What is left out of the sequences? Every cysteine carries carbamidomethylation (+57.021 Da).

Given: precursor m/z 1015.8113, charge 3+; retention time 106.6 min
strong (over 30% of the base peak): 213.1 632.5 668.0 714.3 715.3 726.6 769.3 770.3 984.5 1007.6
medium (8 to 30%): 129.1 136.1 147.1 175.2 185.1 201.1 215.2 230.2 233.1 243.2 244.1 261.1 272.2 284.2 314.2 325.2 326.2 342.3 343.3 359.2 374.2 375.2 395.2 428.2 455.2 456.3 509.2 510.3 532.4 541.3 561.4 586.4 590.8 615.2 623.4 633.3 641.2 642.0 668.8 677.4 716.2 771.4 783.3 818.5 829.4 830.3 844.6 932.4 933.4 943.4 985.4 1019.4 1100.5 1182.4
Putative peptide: YPNGQM(+15.99)GSETVTAVIAEVYSYPYNFTK
Posterior probability: 0.90
Mods: oxidation on M6
Chemical formula: C138H201N31O45S
Calculated mass: 3044.4114 Da
Mass error: +0.2 ppm
Cleavages seen: 12 of 26
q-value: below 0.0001
Protein match: Virion structural protein (SPN3US_0143, G5DEN6)
Protein positions: 172-198
Residues whose order the peaks leave open: Y1-P2, G4-V14, E17-V18, P22-Y23, F25-T26
Fragment assignments: 129.1: y1-18, 136.1: Imm-Y, 147.1: y1, 230.2: y2-18, 233.1: a2, 243.2: b2-18, 261.1: b2, 375.2: b3, 395.2: y3, 509.2: y4, 641.2: y10(2+) or b12(2+), 668.0: b13-18(2+), 726.6: b14(2+), 769.3: y6, 783.3: b15(2+), 818.5: b16(2+), 932.4: y7, 1019.4: y8, 1182.4: y9

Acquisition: This one is from Salmonella phage SPN3US. Experimental condition: material: cells; medium: M9CA medium with glucose. Digestion protease: trypsin. Note that the instrument was Orbitrap Fusion Lumos. Fragment m/z values are accurate only to about 0.5.